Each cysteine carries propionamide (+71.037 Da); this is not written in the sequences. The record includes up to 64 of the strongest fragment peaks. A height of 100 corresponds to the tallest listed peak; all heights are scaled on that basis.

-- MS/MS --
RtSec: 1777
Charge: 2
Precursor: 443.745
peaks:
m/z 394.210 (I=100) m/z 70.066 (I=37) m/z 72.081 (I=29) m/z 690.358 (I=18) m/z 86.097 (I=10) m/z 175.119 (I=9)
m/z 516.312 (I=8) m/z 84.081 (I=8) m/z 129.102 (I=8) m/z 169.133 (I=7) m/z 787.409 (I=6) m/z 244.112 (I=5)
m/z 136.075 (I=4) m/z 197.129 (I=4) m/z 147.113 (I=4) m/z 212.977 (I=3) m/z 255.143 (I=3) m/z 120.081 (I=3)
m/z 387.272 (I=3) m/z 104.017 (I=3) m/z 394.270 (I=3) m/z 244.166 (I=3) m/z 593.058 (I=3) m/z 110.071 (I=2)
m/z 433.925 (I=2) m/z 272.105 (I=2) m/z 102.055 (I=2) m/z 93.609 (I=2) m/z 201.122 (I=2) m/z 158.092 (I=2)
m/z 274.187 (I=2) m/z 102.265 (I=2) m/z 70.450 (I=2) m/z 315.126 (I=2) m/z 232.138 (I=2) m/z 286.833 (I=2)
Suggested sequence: VPCELVR
ID confidence: near certain, 99%
Modified residues: only the fixed ones
Molecular formula: C38H67N11O11S
Explained intensity: 79%
Backbone bonds with an ion: 6 of 6
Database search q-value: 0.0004
Organism: Bos taurus
Assignments: [(70.066, "P immonium"), (72.081, "V immonium"), (86.097, "L/I immonium"), (102.055, "E immonium"), (158.092, "y_1-NH3"), (169.133, "a_2"), (175.119, "y_1"), (197.129, "b_2"), (244.112, "internal PC-CO"), (272.105, "internal PC"), (274.187, "y_2"), (387.272, "y_3"), (394.210, "y_6++"), (516.312, "y_4"), (690.358, "y_5"), (787.409, "y_6")]

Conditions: Derived from Bos taurus. The sample: strain: German Holstein; material: kidney cortex and medulla; medium: total mixed ration, 15% crude protein. enzyme=trypsin. Instrument for these spectra: Q Exactive HF.